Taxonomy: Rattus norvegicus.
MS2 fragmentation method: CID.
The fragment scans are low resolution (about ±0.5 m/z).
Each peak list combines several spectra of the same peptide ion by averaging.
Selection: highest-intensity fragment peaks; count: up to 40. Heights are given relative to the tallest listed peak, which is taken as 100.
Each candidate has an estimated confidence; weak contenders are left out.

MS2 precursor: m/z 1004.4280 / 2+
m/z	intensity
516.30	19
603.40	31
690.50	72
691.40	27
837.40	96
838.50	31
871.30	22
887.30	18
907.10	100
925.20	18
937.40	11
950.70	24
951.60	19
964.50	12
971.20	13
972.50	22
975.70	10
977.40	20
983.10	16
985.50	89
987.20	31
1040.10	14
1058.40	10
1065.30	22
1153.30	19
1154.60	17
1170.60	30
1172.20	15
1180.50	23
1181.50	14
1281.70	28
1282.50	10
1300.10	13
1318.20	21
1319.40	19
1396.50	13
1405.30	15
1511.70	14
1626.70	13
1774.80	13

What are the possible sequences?
SM[+15.9949]FDDDTDDIFSSGLQAK
Conf.: very high
Other possibilities: none found

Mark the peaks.
516.30: y5
603.40: y6
690.50: y7
691.40: y7 M+1
837.40: y8
838.50: y8 M+1
887.30: y16(2+)
925.20: b8-H2O
950.70: y9
1058.40: b9
1065.30: y10
1153.30: b10-H2O
1180.50: y11
1181.50: y11 M+1
1281.70: y12
1282.50: y12 M+1
1396.50: y13
1405.30: b12
1511.70: y14
1626.70: y15

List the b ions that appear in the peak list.
b9 and b12.

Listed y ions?
y5, y6, y7, y8, y9, y10, y11, y12, y13, y14, y15 and y16.

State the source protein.
WASH complex subunit 2 (Washc2, Q80X08), residues 1276 to 1293.

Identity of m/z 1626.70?
The identity of the m/z 1626.70 peak is y15: the last 15 residues (DDDTDDIFSSGLQAK), charge 1+.